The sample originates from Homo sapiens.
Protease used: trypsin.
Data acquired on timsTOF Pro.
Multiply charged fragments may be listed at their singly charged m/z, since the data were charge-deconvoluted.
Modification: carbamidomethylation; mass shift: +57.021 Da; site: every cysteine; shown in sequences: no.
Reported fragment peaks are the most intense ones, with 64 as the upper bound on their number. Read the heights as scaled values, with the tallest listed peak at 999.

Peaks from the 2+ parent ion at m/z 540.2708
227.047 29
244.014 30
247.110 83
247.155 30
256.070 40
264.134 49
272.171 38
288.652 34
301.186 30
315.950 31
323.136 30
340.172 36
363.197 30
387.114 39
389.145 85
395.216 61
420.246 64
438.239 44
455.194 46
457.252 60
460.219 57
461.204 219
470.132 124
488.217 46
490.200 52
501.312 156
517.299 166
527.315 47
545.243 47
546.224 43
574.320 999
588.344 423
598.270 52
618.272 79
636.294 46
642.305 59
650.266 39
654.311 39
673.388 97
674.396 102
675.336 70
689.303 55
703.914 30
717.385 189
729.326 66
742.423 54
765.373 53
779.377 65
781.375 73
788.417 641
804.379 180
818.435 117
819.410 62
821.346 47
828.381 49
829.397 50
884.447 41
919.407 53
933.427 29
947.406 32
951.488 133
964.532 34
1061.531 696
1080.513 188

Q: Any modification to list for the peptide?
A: Yes, this peptide has deamidation on N3.

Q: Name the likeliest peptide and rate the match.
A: QYN[+0.9840]VGPSVSK
Conf.: confident

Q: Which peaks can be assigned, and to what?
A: 574.320 [y6]; 788.417 [y8]; 517.299 [y5]; 951.488 [y9]; 673.388 [y7]; 389.145 [b3-H2O]; 729.326 [b7-H2O]; 420.246 [y4]; 264.134 [a2]; 545.243 [b5-H2O]; 488.217 [b4-H2O]; 546.224 [b5-NH3]; 933.427 [b9]

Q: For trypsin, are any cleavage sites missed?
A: Missed cleavages: none.

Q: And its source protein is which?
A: Fibronectin (FN1, P02751), residues 1041 to 1050.

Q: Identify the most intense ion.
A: The peak at m/z 574.320 belongs to y6, i.e. the last 6 residues (GPSVSK), charge 1+.

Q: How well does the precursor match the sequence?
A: Error -2.3 ppm vs. calculated m/z 540.2720.